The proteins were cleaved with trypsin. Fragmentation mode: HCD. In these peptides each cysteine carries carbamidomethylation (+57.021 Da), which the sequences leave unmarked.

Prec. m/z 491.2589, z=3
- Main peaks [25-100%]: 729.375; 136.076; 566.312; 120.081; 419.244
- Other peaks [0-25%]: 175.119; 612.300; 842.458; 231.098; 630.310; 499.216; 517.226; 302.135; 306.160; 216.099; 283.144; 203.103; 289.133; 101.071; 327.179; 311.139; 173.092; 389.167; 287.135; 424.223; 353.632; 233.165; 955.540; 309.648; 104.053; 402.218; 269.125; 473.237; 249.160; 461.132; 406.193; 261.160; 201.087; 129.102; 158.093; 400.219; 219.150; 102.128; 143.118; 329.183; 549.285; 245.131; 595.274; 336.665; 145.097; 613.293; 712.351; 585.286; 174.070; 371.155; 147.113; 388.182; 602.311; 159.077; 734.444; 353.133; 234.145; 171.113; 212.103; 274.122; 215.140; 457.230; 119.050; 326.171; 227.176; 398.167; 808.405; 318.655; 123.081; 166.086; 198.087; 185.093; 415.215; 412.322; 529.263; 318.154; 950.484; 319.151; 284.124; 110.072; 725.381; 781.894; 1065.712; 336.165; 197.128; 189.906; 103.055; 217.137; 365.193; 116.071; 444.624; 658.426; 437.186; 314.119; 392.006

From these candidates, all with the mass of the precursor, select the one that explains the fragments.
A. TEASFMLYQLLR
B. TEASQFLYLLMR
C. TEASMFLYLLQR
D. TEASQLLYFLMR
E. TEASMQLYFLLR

Pick D, TEASQLLYFLMR.

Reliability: secure, 99%
Ions assigned: 729.375: y5; 136.076: Y immonium; 566.312: y4; 120.081: F immonium; 419.244: y3; 175.119: y1; 612.300: b6-H2O; 842.458: y6; 231.098: b2; 630.310: b6; 499.216: b5-H2O; 517.226: b5; 302.135: b3; 306.160: y2; 216.099: SQ internal; 283.144: YF-CO internal; 203.103: a2; 289.133: y2-NH3; 101.071: Q immonium; 311.139: YF internal; 173.092: EA-CO internal; 389.167: b4; 287.135: ASQ internal; 424.223: LYF internal; 233.165: FL-CO internal; 955.540: y7; 104.053: M immonium; 402.218: y3-NH3; 269.125: ASQ-H2O internal; 261.160: FL internal; 201.087: EA internal; 158.093: y1-NH3; 400.219: ASQL internal; 329.183: SQL internal; 549.285: y4-NH3; 245.131: LM internal; 712.351: y5-NH3; 371.155: b4-H2O; 602.311: a6; 159.077: AS internal; 227.176: LL internal; 198.087: SQ-H2O internal; 284.124: b3-H2O; 725.381: b7-H2O; 217.137: LM-CO internal; 365.193: y5++